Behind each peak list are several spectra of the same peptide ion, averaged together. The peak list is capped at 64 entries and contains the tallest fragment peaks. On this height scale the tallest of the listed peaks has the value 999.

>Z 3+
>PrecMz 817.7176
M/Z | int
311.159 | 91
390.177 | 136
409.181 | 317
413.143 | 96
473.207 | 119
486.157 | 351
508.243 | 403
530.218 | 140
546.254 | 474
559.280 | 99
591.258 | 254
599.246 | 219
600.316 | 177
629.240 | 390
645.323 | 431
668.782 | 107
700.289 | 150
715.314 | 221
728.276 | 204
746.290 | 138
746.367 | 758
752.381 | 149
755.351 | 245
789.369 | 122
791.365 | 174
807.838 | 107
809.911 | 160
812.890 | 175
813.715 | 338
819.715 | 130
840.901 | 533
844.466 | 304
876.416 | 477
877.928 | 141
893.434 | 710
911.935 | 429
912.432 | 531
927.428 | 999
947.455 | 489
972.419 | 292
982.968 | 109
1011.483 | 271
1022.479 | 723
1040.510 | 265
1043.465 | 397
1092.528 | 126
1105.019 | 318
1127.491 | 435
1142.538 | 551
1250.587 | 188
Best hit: DQEGGAAAAGPDVAVVADEEVTSHR (confidence 90%)
Elemental formula: C100H159N31O41
Annotated peaks: y10 at 1142.54 | y16 2+ at 840.90 | y18 2+ isotope at 912.43 | y19 2+ at 947.46 | y17 2+ at 876.42 | y18 2+ at 911.94 | y9 at 1043.47 | b7 at 629.24 | y8 at 972.42 | y21 2+ at 1011.48 | y14-NH3 2+ at 755.35 | b8 at 700.29 | y20 2+ at 982.97

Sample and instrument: Organism: Zea mays. These are CID spectra.